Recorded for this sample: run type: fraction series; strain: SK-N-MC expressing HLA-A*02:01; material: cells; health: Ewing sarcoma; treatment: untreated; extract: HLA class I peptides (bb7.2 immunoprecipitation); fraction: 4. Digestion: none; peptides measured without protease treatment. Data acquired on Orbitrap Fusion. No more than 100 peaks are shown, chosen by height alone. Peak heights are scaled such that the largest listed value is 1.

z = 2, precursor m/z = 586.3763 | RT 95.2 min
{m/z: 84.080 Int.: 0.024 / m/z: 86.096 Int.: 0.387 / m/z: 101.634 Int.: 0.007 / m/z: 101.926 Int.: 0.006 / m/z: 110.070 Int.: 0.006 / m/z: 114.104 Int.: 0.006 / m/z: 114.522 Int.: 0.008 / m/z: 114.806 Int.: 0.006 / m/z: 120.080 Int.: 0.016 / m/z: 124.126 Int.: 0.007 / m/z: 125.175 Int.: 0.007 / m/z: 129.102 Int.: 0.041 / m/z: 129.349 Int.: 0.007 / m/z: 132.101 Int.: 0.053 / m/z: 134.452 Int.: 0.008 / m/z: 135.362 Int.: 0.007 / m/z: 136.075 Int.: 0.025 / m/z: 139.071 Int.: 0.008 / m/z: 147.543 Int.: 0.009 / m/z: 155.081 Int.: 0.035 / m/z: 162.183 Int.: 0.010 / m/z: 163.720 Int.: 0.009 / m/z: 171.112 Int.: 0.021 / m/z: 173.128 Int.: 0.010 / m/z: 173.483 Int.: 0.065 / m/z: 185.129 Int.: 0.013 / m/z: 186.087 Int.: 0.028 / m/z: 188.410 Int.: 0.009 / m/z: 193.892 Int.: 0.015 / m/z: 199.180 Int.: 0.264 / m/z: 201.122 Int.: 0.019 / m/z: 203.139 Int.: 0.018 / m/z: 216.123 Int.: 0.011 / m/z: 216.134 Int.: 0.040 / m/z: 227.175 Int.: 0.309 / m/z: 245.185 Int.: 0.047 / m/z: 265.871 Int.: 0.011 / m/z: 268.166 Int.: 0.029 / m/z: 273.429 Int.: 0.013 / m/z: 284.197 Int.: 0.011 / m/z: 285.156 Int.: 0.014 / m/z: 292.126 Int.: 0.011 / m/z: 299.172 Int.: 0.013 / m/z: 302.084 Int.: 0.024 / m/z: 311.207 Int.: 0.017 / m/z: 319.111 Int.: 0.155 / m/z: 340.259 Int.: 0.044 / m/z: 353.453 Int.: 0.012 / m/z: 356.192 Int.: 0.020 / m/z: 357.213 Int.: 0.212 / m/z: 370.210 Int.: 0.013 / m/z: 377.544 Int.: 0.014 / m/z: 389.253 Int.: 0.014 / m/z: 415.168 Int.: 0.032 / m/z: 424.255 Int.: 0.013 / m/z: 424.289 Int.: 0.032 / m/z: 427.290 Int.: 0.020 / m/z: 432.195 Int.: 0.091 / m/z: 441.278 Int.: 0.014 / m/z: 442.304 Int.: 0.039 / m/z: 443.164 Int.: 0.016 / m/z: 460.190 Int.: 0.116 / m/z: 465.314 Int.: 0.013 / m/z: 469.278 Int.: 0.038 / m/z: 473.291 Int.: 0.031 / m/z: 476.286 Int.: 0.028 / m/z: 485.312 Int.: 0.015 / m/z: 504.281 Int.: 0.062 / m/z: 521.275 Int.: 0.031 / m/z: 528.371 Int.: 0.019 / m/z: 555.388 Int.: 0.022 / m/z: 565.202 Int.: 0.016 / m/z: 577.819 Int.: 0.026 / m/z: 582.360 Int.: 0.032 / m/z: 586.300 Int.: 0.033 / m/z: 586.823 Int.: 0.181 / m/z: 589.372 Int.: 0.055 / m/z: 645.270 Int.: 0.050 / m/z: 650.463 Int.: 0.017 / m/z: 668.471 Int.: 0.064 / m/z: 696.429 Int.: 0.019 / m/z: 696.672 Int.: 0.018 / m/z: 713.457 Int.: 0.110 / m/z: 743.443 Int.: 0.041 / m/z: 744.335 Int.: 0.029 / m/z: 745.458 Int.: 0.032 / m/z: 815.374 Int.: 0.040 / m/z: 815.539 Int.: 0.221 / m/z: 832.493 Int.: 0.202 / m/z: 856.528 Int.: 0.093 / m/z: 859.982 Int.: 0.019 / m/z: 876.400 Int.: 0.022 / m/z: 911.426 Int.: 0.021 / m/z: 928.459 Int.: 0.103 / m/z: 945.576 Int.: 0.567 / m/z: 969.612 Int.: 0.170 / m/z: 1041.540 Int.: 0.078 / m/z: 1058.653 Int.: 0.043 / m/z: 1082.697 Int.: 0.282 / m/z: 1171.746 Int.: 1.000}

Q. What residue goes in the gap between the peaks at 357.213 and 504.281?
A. Here the gap is 147.068, a match for phenylalanine (F) with its residue mass of 147.068.

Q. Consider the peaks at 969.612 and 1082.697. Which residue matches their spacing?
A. A gap of 113.085 fits leucine or isoleucine (L/I), residue mass 113.084.

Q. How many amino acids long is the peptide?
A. The peptide has 11 residues.

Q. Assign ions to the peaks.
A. 203.139 y2 +LA; 357.213 y4 +PG; 504.281 y5 +F; 745.458 y7 +KI; 832.493 y8 +S; 945.576 y9 +I; 473.291 y9++; 1058.653 y10 +L; 227.175 b2 +IL; 340.259 b3 +I; 427.290 b4 +S; 555.388 b5 +K; 668.471 b6 +I; 815.539 b7 +F; 969.612 b9 +PG; 485.312 b9++; 1082.697 b10 +L; 185.129 y2-H2O; 650.463 b6-H2O; 199.180 a2; 1171.746 parent; 155.081 internal-PG; 171.112 internal-GL; 173.128 internal-IS-CO; 201.122 internal-IS; 216.134 internal-SK; 268.166 internal-PGL; 389.253 internal-KIF; 442.304 internal-LISK; 476.286 internal-SKIF; 84.080 imm. K-NH3; 86.096 imm. L/I; 120.080 imm. F

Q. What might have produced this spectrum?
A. ILISKIFPGLA
Est. probability: 0.99